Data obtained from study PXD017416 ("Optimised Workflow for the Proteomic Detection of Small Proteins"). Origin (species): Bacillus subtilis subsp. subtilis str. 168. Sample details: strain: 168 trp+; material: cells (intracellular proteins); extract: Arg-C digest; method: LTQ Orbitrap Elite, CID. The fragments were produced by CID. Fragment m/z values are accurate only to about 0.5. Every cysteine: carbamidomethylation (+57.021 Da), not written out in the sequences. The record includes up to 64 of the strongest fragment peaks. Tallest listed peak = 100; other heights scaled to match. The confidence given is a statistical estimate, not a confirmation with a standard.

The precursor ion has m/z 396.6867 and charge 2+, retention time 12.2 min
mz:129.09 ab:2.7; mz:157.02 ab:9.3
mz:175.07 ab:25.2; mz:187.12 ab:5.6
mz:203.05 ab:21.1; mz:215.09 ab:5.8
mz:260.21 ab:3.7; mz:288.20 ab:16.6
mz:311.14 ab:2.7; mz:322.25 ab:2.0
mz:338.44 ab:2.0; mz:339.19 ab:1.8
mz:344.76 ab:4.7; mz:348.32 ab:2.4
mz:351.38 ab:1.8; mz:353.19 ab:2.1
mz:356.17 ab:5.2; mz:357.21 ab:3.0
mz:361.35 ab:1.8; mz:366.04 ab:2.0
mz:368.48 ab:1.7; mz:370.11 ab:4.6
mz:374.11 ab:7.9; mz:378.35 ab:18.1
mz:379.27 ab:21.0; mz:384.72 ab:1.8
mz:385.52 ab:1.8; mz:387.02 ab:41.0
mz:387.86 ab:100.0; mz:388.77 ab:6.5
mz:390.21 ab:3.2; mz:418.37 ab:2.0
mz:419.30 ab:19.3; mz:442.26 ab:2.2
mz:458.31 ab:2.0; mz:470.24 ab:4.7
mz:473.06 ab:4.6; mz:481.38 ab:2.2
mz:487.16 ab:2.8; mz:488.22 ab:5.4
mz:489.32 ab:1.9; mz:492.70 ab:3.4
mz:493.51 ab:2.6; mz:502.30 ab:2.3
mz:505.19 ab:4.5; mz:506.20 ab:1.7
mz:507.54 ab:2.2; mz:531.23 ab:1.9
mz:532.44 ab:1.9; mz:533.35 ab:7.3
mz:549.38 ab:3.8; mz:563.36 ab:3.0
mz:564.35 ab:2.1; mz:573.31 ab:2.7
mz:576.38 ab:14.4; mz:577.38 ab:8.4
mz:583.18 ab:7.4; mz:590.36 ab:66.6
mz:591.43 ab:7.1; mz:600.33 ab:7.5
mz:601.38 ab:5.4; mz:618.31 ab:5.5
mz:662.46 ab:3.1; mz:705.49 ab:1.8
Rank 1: SDGNMIR
Reliability: very high
Mods: none
Calculated mass: 791.3596 Da
Matched intensity: 57%
Specificity: one end was not made by the enzyme
Ion assignments:
mz,ion
288.20,y2 +IR
419.30,y3 +M
533.35,y4 +N
590.36,y5 +G
203.05,b2 +SD
260.21,b3 +G
374.11,b4 +N
505.19,b5 +M
618.31,b6 +I
573.31,y5-NH3
356.17,b4-H2O
487.16,b5-H2O
488.22,b5-NH3
600.33,b6-H2O
175.07,a2 or y1
387.86,parent-H2O^2+
489.32,b5-NH3 isotope
506.20,b5 isotope
591.43,y5 isotope